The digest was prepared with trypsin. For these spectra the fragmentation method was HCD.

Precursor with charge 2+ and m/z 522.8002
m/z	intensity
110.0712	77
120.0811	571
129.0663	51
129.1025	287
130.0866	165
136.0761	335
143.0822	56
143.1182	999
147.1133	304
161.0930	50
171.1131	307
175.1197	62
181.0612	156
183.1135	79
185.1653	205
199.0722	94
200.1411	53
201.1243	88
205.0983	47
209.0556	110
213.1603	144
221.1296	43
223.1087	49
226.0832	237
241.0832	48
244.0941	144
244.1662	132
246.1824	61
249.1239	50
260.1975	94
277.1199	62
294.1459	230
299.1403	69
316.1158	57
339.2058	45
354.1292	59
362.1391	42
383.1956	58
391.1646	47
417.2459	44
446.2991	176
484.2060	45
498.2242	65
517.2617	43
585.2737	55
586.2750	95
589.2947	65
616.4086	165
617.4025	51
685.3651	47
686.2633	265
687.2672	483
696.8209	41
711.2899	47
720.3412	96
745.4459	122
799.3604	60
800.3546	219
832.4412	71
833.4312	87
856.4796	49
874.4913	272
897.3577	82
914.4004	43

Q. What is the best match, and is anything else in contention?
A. AVEEGISVIK (0.99)

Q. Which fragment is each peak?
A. 129.1025: y1-H2O | 130.0866: y1-NH3 | 143.1182: a2 | 147.1133: y1 | 171.1131: b2 | 260.1975: y2 | 316.1158: internal EEG | 446.2991: y4 | 616.4086: y6 | 745.4459: y7 | 856.4796: y8-H2O | 874.4913: y8

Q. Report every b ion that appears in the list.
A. b2.